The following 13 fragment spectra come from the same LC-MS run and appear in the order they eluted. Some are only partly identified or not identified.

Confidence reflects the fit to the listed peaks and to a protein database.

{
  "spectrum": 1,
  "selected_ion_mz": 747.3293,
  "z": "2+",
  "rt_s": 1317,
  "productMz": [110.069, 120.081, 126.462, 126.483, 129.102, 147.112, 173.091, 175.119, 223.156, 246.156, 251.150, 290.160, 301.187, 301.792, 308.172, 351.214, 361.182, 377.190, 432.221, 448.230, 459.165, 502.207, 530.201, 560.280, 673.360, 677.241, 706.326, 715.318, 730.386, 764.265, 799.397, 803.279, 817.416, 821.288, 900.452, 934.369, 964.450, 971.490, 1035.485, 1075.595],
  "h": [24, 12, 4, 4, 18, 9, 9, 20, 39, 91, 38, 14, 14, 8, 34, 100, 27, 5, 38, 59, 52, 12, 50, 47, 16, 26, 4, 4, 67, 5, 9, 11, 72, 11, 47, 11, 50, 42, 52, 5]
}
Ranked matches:
#1 HIGC(+47.98)AM(+15.99)SGLQADAR	0.90
Molecular formula: C57H96N20O23S2
Theoretical neutral mass: 1492.6399 Da
Explained intensity: 78%
Cleavages seen: 12 of 13
Taxon: Sordaria macrospora
Assigned peaks:
110.069: imm. H
175.119: y1
223.156: a2
246.156: y2
251.150: b2
290.160: b3-H2O
308.172: b3
361.182: y3
432.221: y4
459.165: b4
502.207: a5
530.201: b5
560.280: y5
673.360: y6
677.241: b6
730.386: y7
764.265: b7
799.397: y8-H2O
803.279: b8-H2O
817.416: y8
821.288: b8
900.452: y9-CH4SO
934.369: b9
964.450: y9
971.490: y10-CH4SO
1035.485: y10

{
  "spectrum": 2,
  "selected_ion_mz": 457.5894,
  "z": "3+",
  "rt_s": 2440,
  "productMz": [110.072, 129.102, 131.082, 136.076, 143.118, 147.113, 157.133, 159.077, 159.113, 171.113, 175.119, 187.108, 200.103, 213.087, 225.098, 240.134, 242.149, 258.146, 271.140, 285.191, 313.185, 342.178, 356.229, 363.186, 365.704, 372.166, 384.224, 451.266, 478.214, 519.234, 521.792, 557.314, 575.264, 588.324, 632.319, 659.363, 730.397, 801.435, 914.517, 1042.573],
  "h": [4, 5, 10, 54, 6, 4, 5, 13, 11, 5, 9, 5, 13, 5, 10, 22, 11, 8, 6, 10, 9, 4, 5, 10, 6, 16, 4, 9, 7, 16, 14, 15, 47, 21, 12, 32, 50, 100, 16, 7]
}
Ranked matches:
#1 ASVAGAIAAAHYIR	0.99
Molecular formula: C61H99N19O17
Theoretical neutral mass: 1369.7466 Da
Explained intensity: 76%
Cleavages seen: 10 of 13
Taxon: Sordaria macrospora
Specificity: one end was not made by the enzyme
Assigned peaks:
110.072: imm. H
131.082: a2
136.076: imm. Y
143.118: int VA-CO
159.077: b2
159.113: int SV-CO
171.113: int VA
175.119: y1
187.108: int SV
200.103: int AGA
240.134: b3-H2O
242.149: int GAI
258.146: b3
313.185: int AGAI
365.704: y6^2+
372.166: int AHY
451.266: y3
521.792: y10^2+
557.314: y11^2+
588.324: y4
659.363: y5
730.397: y6
801.435: y7
914.517: y8
1042.573: y10

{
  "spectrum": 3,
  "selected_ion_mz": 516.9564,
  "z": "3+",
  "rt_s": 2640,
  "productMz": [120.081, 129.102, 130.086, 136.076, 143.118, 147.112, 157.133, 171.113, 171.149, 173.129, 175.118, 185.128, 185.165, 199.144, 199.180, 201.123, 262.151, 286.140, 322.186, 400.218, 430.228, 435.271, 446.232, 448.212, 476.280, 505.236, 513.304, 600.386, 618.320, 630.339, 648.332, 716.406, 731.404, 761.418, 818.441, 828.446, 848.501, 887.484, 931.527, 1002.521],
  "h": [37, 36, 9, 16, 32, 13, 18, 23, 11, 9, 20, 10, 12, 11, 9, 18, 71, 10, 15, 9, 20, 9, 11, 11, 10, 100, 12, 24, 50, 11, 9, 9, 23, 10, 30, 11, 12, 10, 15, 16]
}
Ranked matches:
#1 AVTFKDGVILGADSR	0.90
Molecular formula: C68H113N19O22
Theoretical neutral mass: 1547.8308 Da
Explained intensity: 60%
Cleavages seen: 8 of 14
Taxon: Sordaria macrospora
Specificity: one end was not made by the enzyme
Assigned peaks:
120.081: imm. F
143.118: a2
171.113: b2
173.129: int VT-CO
175.118: y1
201.123: int VT
262.151: y2
400.218: int KDGV
448.212: y4
505.236: y5
618.320: y6
630.339: y12-H2O^2+
731.404: y7
818.441: b8
931.527: b9
1002.521: y10

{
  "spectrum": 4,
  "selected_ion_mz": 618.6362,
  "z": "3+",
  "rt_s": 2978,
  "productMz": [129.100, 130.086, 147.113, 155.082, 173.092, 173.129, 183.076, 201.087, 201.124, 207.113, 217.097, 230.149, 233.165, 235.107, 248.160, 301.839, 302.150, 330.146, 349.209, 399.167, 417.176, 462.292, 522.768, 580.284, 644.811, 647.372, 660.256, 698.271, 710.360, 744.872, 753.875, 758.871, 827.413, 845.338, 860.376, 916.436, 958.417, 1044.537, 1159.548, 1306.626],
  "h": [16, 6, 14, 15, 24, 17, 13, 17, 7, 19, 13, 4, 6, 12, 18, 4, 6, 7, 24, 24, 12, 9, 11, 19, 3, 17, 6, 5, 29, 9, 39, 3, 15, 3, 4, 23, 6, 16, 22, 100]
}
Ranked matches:
#1 EAFSLFDKD(-18.01)GDGQITTK	0.45
#2 EAFSLFDKDGD(-18.01)GQITTK	0.45
These differ only in where the modification sits.
Taxon: Sordaria macrospora
Assigned peaks, assuming the first:
130.086: y1-NH3
147.113: y1
173.092: a2
173.129: int SL-CO
183.076: b2-H2O
201.087: b2
201.124: int SL
207.113: int FS-CO
217.097: int FS-H2O
230.149: y2-H2O
235.107: int FS
248.160: y2
330.146: b3-H2O
349.209: y3
417.176: b4-H2O
462.292: y4
522.768: y10^2+
580.284: y11^2+
644.811: y12-H2O^2+
647.372: y6
710.360: y13^2+
744.872: y14-H2O^2+
753.875: y14^2+
827.413: y15^2+
916.436: y9
1044.537: y10
1159.548: y11
1306.626: y12

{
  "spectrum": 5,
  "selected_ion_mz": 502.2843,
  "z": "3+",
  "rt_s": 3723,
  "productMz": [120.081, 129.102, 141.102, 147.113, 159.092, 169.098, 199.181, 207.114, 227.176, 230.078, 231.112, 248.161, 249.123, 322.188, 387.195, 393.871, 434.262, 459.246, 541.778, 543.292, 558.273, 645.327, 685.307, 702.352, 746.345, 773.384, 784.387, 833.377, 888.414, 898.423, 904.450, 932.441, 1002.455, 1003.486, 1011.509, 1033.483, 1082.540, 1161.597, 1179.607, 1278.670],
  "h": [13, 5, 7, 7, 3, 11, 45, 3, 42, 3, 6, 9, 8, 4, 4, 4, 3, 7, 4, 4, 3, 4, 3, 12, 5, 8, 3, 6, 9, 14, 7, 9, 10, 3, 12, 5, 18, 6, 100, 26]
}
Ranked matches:
#1 LLVPAINVNDSVTK with a sodium ion in place of a proton (+21.982 Da); the site is not settled	0.90
Taxon: Sordaria macrospora
Assigned peaks:
129.102: y1-H2O
141.102: int PA-CO
147.113: y1
169.098: int PA
199.181: a2
227.176: b2
248.161: y2
393.871: y11^3+
434.262: y4
541.778: y10^2+
685.307: y6
784.387: y7
898.423: y8
1011.509: y9
1082.540: y10
1161.597: y11-H2O
1179.607: y11
1278.670: y12

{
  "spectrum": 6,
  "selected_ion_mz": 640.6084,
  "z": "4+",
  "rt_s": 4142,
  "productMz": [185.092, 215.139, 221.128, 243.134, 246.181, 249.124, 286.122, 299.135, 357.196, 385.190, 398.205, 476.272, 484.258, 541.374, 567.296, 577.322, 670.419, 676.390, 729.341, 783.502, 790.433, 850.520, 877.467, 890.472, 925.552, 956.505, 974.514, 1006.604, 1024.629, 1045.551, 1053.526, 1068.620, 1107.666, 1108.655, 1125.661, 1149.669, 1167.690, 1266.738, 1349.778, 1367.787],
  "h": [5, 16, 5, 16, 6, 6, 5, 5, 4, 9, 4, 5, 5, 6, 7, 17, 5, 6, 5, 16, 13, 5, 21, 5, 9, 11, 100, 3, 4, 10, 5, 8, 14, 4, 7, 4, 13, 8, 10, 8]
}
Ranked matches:
#1 IETGVLK(+42.05)PGMVVTFAPSNVTTEVK	0.80
Assigned peaks:
185.092: int PS
215.139: a2
221.128: int TF-CO
243.134: b2
246.181: y2
249.124: int TF
286.122: int PGM
299.135: int PSN
385.190: int PGMV
398.205: int PSNV
476.272: y4
484.258: int PGMVV
577.322: y5
676.390: y6
783.502: b7
790.433: y7
877.467: y8
956.505: y9-H2O
974.514: y9
1045.551: y10
1068.620: b10
1149.669: b11-H2O
1167.690: b11
1266.738: b12
1349.778: b13-H2O
1367.787: b13

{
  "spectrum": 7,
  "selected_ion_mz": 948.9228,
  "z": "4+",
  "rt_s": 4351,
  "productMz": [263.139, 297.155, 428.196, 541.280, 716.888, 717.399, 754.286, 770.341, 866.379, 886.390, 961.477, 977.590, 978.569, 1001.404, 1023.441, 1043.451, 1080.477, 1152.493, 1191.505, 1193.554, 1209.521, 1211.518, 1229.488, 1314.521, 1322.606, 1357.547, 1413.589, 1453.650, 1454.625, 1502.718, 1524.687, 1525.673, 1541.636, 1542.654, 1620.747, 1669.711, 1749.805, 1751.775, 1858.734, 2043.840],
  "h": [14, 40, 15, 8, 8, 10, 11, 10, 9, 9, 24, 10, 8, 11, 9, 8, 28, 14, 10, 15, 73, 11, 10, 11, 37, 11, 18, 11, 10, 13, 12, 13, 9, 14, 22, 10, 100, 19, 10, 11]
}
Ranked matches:
#1 AIADC(+57.02)GFEHPSEVQQTC(+57.02)IPQAMLGGDIIC(+305.07)QAK	0.40
Assigned peaks:
297.155: int PQA
428.196: int PQAM
541.280: int PQAML
754.286: y4
1001.404: b9
1080.477: b10-H2O
1152.493: y8
1191.505: y9-H2O
1209.521: y9
1314.521: b12
1322.606: y10
1413.589: b13
1453.650: y11
1524.687: y12
1669.711: b15
1749.805: y14

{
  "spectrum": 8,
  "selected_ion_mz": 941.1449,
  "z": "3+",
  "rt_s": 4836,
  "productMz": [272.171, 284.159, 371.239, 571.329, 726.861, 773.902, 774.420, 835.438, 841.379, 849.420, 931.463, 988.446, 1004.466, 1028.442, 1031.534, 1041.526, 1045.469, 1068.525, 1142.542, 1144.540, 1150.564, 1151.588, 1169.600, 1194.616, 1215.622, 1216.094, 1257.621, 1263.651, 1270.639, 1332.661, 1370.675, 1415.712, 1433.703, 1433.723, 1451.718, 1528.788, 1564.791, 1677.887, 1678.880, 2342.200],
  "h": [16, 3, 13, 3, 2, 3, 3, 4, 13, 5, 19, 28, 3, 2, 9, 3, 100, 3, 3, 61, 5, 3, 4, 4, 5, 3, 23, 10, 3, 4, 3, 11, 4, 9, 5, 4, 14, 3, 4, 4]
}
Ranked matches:
#1 YTQSGGVRPFGISTLIVGFDNGSD(-18.01)VPR	0.20
#2 YTQSGGVRPFGISTLIVGFD(-18.01)NGSDVPR	0.15
These differ only in where the modification sits.
Assigned peaks, assuming the first:
272.171: y2
371.239: y3
773.902: b15-H2O^2+
841.379: y8
849.420: b8
988.446: y9
1028.442: y10-NH3
1045.469: y10
1144.540: y11
1150.564: b11
1257.621: y12
1263.651: b12
1270.639: y25-NH3^2+
1332.661: b13-H2O
1433.723: b14-H2O
1451.718: b14
1677.887: b16
1678.880: b16 isotope

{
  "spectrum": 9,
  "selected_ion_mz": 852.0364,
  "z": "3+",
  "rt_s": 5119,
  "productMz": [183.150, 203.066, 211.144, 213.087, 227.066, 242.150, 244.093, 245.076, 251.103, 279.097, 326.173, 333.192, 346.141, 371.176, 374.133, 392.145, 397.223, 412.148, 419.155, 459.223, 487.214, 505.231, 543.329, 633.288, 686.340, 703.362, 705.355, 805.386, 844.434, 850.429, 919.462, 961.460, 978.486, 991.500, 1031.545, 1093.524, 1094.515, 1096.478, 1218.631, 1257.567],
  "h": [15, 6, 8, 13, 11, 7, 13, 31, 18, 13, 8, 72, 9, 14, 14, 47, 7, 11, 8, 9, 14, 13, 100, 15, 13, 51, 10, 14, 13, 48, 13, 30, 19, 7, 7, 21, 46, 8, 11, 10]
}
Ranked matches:
#1 EDFLQQN(+0.98)GYSDYDQFC(+57.02)PIWK	0.90
Molecular formula: C116H156N26O38S
Theoretical neutral mass: 2553.0795 Da
Explained intensity: 76%
Cleavages seen: 10 of 19
Taxon: Sordaria macrospora
Assigned peaks:
183.150: int PI-CO
203.066: int SD
211.144: int PI
227.066: b2-H2O
242.150: int LQ
244.093: int QN(+0.98)
245.076: b2
251.103: int YS
279.097: int DY
333.192: y2
371.176: int C(+57.02)PI
374.133: b3-H2O
392.145: b3
397.223: int PIW
487.214: b4-H2O
505.231: b4
543.329: y4
633.288: b5
686.340: y5-NH3
703.362: y5
850.429: y6
961.460: y7-NH3
978.486: y7
1093.524: y8

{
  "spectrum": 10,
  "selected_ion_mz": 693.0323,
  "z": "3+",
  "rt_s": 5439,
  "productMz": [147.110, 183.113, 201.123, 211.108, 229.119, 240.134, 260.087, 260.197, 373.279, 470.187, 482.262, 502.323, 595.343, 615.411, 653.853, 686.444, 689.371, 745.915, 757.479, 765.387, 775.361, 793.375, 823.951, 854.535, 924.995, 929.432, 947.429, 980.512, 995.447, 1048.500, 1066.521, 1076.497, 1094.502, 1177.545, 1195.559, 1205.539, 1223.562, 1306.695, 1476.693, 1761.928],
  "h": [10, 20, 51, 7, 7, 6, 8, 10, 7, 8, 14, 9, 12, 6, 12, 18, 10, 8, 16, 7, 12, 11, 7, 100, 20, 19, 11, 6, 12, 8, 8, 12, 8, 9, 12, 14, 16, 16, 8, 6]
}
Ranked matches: none found

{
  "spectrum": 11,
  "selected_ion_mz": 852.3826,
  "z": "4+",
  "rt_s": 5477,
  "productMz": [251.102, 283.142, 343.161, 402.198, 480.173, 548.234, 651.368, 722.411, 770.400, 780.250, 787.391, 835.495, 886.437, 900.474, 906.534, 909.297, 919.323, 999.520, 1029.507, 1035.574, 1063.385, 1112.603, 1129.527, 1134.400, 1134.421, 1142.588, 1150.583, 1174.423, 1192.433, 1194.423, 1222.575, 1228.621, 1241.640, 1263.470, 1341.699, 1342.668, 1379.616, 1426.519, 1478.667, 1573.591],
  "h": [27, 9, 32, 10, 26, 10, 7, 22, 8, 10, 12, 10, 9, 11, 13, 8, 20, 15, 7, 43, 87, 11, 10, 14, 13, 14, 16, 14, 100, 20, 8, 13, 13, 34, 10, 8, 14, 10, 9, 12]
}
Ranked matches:
#1 SYNDIVLDDTKDVLIEFYAPWC(+57.02)GHC(+305.07)K	0.35
Assigned peaks:
251.102: b2
343.161: int NDI
480.173: b4
787.391: b7-H2O
909.297: y5
1192.433: y7
1263.470: y8
1379.616: b12
1426.519: y9
1573.591: y10

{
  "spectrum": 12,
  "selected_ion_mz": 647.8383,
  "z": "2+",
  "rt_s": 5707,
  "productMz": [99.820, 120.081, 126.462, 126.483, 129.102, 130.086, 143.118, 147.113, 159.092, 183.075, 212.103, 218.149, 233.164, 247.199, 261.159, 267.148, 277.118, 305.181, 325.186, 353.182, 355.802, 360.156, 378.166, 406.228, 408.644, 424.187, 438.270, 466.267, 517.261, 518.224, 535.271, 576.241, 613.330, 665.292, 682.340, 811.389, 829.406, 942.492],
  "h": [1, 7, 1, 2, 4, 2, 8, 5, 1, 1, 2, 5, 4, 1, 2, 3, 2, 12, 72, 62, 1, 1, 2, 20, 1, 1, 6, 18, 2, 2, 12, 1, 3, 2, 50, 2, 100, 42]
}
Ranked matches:
#1 (-18.01)-EAGLLFFETSAK	0.75
Assigned peaks:
120.081: imm. F
129.102: y1-H2O
130.086: y1-NH3
147.113: y1
183.075: b2
212.103: a3
218.149: y2
233.164: int LF-CO
261.159: int LF
277.118: int FE
305.181: y3
325.186: a4
353.182: b4
360.156: int FET-H2O
378.166: int FET
406.228: y4
424.187: int FFE
438.270: a5
466.267: b5
517.261: y5-H2O
535.271: y5
613.330: b6
682.340: y6
811.389: y7-H2O
829.406: y7
942.492: y8

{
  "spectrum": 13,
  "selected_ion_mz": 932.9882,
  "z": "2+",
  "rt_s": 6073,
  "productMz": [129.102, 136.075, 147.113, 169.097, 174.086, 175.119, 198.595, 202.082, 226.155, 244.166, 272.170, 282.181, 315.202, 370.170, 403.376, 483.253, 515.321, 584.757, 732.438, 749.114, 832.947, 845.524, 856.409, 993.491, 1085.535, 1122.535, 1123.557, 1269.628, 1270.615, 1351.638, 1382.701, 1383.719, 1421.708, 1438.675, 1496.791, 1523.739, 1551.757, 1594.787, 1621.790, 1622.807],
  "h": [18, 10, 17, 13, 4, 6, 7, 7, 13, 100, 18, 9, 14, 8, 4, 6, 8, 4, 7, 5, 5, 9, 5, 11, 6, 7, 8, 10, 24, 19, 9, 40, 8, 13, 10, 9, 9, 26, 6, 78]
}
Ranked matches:
#1 NSPAIIFIDEIDSIAPK with a sodium ion in place of a proton (+21.982 Da); the site is not settled	0.90
Taxon: Sordaria macrospora
Assigned peaks:
129.102: y1-H2O
147.113: y1
174.086: a2
202.082: b2
226.155: y2-H2O
244.166: y2
282.181: int PAI
315.202: y3
370.170: b4
483.253: b5
515.321: y5
993.491: b9
1122.535: b10
1269.628: y11
1382.701: y12
1621.790: b15

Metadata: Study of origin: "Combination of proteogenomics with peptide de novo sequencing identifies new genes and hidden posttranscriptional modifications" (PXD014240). Origin (species): Sordaria macrospora. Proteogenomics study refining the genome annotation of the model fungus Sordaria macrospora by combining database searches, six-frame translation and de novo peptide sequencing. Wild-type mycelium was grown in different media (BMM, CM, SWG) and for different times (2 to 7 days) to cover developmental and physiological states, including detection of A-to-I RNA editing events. Recorded for this sample: strain: R19027 (wild type); genotype: wild type; genome: PRJNA391581; material: mycelium; time: 7 days; medium: BMM liquid medium; method: trypsin digestion, pH 8. Protease for the digest: trypsin.